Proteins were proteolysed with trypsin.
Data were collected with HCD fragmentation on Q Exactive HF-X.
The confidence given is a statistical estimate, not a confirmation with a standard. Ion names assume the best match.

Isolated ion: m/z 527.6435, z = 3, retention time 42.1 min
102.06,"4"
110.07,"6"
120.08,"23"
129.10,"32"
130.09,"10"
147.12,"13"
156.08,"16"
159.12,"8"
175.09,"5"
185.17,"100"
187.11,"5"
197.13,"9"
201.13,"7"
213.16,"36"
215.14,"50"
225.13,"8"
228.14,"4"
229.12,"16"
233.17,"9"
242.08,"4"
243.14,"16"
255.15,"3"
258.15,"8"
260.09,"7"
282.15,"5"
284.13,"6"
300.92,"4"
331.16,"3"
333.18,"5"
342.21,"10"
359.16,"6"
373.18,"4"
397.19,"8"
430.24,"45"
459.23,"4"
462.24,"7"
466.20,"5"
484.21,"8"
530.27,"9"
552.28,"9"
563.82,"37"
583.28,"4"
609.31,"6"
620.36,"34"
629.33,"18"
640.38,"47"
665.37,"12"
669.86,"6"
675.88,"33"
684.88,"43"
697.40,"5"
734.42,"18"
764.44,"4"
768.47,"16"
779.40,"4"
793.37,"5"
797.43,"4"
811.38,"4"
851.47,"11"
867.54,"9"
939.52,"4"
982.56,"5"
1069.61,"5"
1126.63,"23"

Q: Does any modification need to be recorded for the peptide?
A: The answer is no.

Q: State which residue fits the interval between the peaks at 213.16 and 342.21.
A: Peak-to-peak difference 129.05; matches glutamate (E), residue mass 129.04.

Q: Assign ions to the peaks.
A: {"102.06": "immonium E", "129.10": "y1-H2O", "130.09": "y1-NH3", "147.12": "y1", "185.17": "a2", "201.13": "internal-VE-CO", "213.16": "b2", "215.14": "internal-EI-CO", "225.13": "internal-EI-H2O", "229.12": "internal-VE", "242.08": "internal-GSD-H2O", "243.14": "internal-EI", "258.15": "y2-H2O", "260.09": "internal-GSD", "284.13": "internal-PGE", "333.18": "y3", "342.21": "b3", "359.16": "internal-GSDV", "373.18": "internal-IGSD", "430.24": "y4", "563.82": "y11^2", "620.36": "y12^2", "640.38": "y6", "675.88": "y13-H2O^2", "684.88": "y13^2", "734.42": "y14^2", "768.47": "y7", "867.54": "y8", "1069.61": "y10", "1126.63": "y11"}

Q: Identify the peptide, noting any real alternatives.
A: IVEIGSDVKPLPGEK (0.99)

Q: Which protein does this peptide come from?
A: Dihydroorotase (pyrC, A0A1D2LDK1, Brochothrix thermosphacta), residues 28 to 42.

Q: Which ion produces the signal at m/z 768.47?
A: At m/z 768.47 the ion is y7, which denotes the last 7 residues (KPLPGEK), charge 1+.